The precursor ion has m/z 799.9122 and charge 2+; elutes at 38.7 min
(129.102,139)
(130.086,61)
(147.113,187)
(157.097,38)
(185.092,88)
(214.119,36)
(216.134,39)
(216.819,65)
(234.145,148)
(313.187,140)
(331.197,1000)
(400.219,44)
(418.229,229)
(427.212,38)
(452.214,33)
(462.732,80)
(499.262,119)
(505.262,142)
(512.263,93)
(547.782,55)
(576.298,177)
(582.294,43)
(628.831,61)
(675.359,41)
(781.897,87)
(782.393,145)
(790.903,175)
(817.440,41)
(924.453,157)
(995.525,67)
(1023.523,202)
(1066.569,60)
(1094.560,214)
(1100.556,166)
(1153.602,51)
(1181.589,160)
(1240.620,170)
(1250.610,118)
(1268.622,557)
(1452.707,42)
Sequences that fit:
* AAAERPGEAAVASSPSK (0.99)
Modifications: none | Calculated monoisotopic mass: 1597.8060 Da | Mass error: +2.4 ppm | Matched intensity: 93% | Protein: Myristoylated alanine-rich C-kinase substrate (MARCKS, P29966) | Residues: 14-30 | Taxon: Homo sapiens | Measured neutral mass: 1597.810 Da | Termini: one end was not made by the enzyme
Annotated peaks:
(129.102,139) "y1-H2O"
(130.086,61) "y1-NH3"
(147.113,187) "y1"
(157.097,38) "internal SP-CO"
(185.092,88) "internal SP"
(214.119,36) "b3"
(216.134,39) "y2-H2O"
(216.819,65) "unknown"
(234.145,148) "y2"
(313.187,140) "y3-H2O"
(331.197,1000) "y3"
(400.219,44) "y4-H2O"
(418.229,229) "y4"
(427.212,38) "b9++"
(452.214,33) "unknown"
(462.732,80) "b10++"
(499.262,119) "b5"
(505.262,142) "y5"
(512.263,93) "b11++"
(547.782,55) "b12++"
(576.298,177) "y6"
(582.294,43) "b13-H2O++"
(628.831,61) "y13++"
(675.359,41) "unknown"
(781.897,87) "unknown"
(782.393,145) "unknown"
(790.903,175) "precursor-H2O++"
(817.440,41) "y9"
(924.453,157) "b10"
(995.525,67) "a11"
(1023.523,202) "b11"
(1066.569,60) "a12"
(1094.560,214) "b12"
(1100.556,166) "y12"
(1153.602,51) "a13"
(1181.589,160) "b13"
(1240.620,170) "a14"
(1250.610,118) "b14-H2O"
(1268.622,557) "b14"
(1452.707,42) "b16"

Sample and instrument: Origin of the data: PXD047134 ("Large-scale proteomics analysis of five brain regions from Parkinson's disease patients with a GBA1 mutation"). The origin of the sample is Homo sapiens. Sample details: material: brain tissue; clinical group: idiopathic Parkinson's disease. Digestion: trypsin. Mass spectrometer Q Exactive HF, fragmentation HCD.